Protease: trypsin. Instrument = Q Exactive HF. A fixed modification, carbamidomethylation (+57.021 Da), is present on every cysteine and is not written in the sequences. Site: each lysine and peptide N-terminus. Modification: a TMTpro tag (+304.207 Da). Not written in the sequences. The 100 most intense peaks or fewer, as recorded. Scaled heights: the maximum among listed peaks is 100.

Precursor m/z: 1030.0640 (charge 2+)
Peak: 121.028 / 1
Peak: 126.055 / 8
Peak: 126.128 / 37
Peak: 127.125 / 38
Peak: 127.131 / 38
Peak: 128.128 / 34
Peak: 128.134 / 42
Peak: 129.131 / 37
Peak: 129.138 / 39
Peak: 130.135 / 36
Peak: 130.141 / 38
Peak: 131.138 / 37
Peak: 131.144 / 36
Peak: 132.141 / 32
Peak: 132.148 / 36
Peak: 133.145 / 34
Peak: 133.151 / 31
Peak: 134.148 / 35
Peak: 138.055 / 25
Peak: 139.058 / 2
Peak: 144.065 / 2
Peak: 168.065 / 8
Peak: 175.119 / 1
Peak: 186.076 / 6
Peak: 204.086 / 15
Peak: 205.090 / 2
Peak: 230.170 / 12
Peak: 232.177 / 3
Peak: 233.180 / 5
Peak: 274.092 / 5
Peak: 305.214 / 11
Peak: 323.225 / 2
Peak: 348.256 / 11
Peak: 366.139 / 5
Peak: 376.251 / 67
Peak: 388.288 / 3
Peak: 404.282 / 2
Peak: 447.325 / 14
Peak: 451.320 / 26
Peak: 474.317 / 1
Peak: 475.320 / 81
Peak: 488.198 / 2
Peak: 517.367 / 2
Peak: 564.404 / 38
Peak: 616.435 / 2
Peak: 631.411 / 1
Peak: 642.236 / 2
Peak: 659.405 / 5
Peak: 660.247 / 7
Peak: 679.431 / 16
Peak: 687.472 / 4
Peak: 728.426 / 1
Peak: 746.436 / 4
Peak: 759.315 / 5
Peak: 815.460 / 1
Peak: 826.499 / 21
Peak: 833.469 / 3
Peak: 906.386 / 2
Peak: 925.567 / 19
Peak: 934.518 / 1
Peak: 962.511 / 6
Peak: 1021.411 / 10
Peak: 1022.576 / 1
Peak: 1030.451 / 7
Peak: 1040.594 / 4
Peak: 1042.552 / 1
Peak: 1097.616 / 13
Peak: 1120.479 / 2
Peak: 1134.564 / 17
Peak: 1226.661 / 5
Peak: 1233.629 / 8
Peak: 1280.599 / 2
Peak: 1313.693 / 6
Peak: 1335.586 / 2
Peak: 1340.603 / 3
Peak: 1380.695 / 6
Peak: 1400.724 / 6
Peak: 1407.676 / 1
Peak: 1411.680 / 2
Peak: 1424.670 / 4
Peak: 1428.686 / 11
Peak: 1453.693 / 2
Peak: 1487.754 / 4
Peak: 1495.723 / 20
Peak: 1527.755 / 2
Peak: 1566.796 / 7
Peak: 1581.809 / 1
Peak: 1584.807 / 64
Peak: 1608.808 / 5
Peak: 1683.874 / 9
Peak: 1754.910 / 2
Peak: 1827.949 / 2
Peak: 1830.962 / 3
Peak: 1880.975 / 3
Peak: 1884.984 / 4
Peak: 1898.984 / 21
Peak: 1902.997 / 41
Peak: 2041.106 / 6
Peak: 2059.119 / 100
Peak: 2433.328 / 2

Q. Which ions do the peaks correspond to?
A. 451.320 y1 +K; 564.404 y2 +L; 679.431 y3 +D; 826.499 y4 +F; 925.567 y5 +V; 1040.594 y6 +D; 1097.616 y7 +G; 1226.661 y8 +E; 1313.693 y9 +S; 1400.724 y10 +S; 1487.754 y11 +S; 1584.807 y12 +P; 1683.874 y13 +V; 376.251 b1 +A; 475.320 b2 +V; 659.405 b4 +PS; 746.436 b5 +S; 833.469 b6 +S; 962.511 b7 +E; 1134.564 b9 +GD; 1233.629 b10 +V; 1380.695 b11 +F; 1495.723 b12 +D; 1608.808 b13 +L; 1022.576 y6-18; 1566.796 y12-18; 728.426 b5-18; 815.460 b6-18; 348.256 a1; 447.325 a2; 631.411 a4; 934.518 a7; 2059.119 p; 488.198 internal-PSSSE; 305.214 whole tag; 126.128 tag reporter; 127.125 tag reporter; 127.131 tag reporter; 128.128 tag reporter; 128.134 tag reporter; 129.131 tag reporter; 129.138 tag reporter; 130.135 tag reporter; 130.141 tag reporter; 131.138 tag reporter; 131.144 tag reporter; 132.141 tag reporter; 132.148 tag reporter; 133.145 tag reporter; 133.151 tag reporter; 134.148 tag reporter

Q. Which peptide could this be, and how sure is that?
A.
1) AVPSSSEGDVFDLK [0.99]

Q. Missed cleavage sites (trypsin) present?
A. Missed sites: 0.